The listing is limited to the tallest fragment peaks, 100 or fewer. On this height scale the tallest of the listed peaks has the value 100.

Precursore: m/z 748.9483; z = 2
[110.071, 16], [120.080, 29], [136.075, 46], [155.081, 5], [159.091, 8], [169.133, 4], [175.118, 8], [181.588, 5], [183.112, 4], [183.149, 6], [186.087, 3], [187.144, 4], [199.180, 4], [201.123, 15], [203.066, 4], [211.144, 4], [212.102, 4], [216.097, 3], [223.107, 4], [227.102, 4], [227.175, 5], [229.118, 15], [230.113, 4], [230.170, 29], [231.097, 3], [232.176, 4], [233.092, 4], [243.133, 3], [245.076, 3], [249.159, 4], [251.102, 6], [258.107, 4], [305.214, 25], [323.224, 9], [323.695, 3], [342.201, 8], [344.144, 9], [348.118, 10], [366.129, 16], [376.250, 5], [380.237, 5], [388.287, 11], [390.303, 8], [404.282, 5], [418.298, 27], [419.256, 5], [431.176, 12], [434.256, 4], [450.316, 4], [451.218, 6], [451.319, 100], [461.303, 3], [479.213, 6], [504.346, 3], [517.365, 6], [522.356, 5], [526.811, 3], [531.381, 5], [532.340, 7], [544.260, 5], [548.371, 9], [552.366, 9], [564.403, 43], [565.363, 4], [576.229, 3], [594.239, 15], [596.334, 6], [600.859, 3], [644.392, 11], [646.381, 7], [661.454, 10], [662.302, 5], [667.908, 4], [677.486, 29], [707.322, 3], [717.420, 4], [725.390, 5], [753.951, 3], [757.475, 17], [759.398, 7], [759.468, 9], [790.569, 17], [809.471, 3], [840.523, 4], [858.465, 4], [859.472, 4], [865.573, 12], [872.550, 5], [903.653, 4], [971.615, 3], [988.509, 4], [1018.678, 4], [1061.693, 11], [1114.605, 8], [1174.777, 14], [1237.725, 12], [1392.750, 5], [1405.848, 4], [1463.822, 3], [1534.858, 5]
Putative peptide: YSDIDIILLK(+304.21) (0.99)
Modifications: a TMTpro tag on K10
Formula: C64[13C]7H118N12[15N]2O20
Monoisotopic mass: 1495.8822 Da
Precursor error: -0.1 ppm
Explained intensity: 40%
Bond coverage: 8 of 9
From protein: Transportin-1 (Tnpo1, Q8BFY9)
Position in protein: 318-327
Taxon: Mus musculus
Annotation:
136.075	imm(Y)
223.107	a2
233.092	b2-H2O
251.102	b2
305.214	whole tag
342.201	int. IDI
344.144	int. DID
348.118	b3-H2O
366.129	b3
431.176	int. SDID
451.218	a4
451.319	y1
479.213	b4
564.403	y2
576.229	b5-H2O
594.239	b5
677.486	y3
707.322	b6
790.569	y4
903.653	y5
1018.678	y6

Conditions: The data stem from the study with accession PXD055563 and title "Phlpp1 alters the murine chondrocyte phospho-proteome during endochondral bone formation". Species sampled: Mus musculus. Experimental condition: material: chondrocytes; extract: total protein (unenriched); fraction: 01. Peptides were generated by digestion with trypsin. Instrument for these spectra: Orbitrap Fusion Lumos.